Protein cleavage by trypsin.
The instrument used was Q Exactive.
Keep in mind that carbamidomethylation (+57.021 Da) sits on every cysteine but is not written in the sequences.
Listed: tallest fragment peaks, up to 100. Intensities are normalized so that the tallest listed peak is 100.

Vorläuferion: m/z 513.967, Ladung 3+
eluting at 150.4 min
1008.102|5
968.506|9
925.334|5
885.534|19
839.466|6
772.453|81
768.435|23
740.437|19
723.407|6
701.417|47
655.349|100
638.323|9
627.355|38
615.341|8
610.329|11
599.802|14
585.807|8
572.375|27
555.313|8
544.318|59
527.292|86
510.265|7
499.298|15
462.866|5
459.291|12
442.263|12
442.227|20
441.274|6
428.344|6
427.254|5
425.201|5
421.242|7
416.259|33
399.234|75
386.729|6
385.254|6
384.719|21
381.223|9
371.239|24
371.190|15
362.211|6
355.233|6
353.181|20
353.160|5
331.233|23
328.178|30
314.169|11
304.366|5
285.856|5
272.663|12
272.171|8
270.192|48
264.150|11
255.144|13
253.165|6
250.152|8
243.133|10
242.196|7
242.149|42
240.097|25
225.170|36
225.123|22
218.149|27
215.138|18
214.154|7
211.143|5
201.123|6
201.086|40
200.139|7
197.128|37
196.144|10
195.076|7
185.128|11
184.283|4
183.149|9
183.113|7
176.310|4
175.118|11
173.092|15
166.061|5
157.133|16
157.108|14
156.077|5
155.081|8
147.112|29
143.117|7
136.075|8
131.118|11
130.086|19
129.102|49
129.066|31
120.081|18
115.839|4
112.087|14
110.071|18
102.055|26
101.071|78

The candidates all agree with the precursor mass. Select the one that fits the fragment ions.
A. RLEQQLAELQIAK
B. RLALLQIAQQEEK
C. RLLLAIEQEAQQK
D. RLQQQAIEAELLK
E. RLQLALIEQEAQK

Choose A, RLEQQLAELQIAK. Matched b and y ions per candidate: 19 for A, 2 for B, 2 for C, 2 for D and 2 for E.

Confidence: 99%
Peak assignments:
m/z 101.07: imm(Q)
m/z 102.06: imm(E)
m/z 112.09: imm(R-NH3)
m/z 129.10: y1-H2O
m/z 130.09: y1-NH3
m/z 147.11: y1
m/z 157.13: internal LA-CO
m/z 173.09: internal AE-CO
m/z 185.13: internal LA
m/z 200.14: y2-H2O
m/z 201.09: internal AE
m/z 201.12: y2-NH3
m/z 214.15: internal QL-CO
m/z 215.14: internal LE-CO
m/z 218.15: y2
m/z 225.12: internal LE-H2O
m/z 242.15: internal QL
m/z 242.20: a2
m/z 243.13: internal LE
m/z 253.17: b2-NH3
m/z 255.14: b4-H2O(2+)
m/z 264.15: b4(2+)
m/z 270.19: b2
m/z 314.17: internal LAE
m/z 328.18: b5(2+)
m/z 331.23: y3
m/z 353.18: internal LEQ-H2O
m/z 355.23: internal LQI
m/z 371.19: internal LEQ
m/z 371.24: a3
m/z 381.22: b3-H2O
m/z 384.72: b6(2+)
m/z 386.73: y7(2+)
m/z 399.23: b3
m/z 427.25: internal LAEL
m/z 442.23: internal QLAE
m/z 442.26: y4-NH3
m/z 459.29: y4
m/z 499.30: a4
m/z 510.27: b4-NH3
m/z 527.29: b4
m/z 572.38: y5
m/z 627.36: a5
m/z 638.32: b5-NH3
m/z 655.35: b5
m/z 701.42: y6
m/z 740.44: a6
m/z 768.44: b6
m/z 772.45: y7
m/z 839.47: b7
m/z 885.53: y8
m/z 968.51: b8